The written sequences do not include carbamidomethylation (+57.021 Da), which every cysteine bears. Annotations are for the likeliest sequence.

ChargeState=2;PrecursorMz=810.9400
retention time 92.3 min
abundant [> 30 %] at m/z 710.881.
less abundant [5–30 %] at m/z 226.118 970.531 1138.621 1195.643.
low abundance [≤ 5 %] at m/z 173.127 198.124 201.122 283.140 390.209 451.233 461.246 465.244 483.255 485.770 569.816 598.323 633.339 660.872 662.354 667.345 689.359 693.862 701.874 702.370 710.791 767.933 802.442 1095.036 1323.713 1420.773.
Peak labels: y3 at 390.209 | y4 at 461.246 | y5 at 689.359 | y6 at 802.442 | y8 at 970.531 | y8^2 at 485.770 | y10 at 1138.621 | y10^2 at 569.816 | y11 at 1195.643 | y11^2 at 598.323 | y12 at 1323.713 | y12^2 at 662.354 | y13^2 at 710.881 | b2 at 201.122 | b5 at 483.255 | y13-H2O^2 at 701.874 | y13-NH3^2 at 702.370 | b5-H2O at 465.244 | b7-H2O at 633.339 | a2 at 173.127 | int. PQ-CO at 198.124 | int. PQ at 226.118 | int. PQG at 283.140 | int. PQGPA at 451.233
Likeliest peptide: SLPQGPAPAIK[Succinyl]ANTR, 0.99
Calculated monoisotopic mass: 1619.8631 Da | Explained intensity: 94% | Protein: ATP synthase subunit f, mitochondrial (ATP17, Q06405) | Taxon: Saccharomyces cerevisiae | Measured neutral mass: 1619.865 Da | Order not shown by the fragments: S1-L2, P6-A7, P8-A9, N13-R15

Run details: Species of origin: Saccharomyces cerevisiae. The study maps lysine succinylation of proteins in purified mitochondria of Saccharomyces cerevisiae. Mitoplasts from wild type and an LSC1 deletion strain (succinyl-CoA ligase subunit) were analysed in biological triplicates, with anti-succinyllysine enrichment and a protein background aliquot. Mitoplast proteins acetone-precipitated, reduced, alkylated, trypsin-digested, oxidised with H2O2, C18 SPE; 5% kept for protein background, 95% enriched with anti-succinyllysine antibody resin; LC-MS/MS on LTQ Orbitrap Elite. Enzyme: trypsin. The peptide ions were fragmented by HCD; the mass spectrometer was LTQ Orbitrap Elite.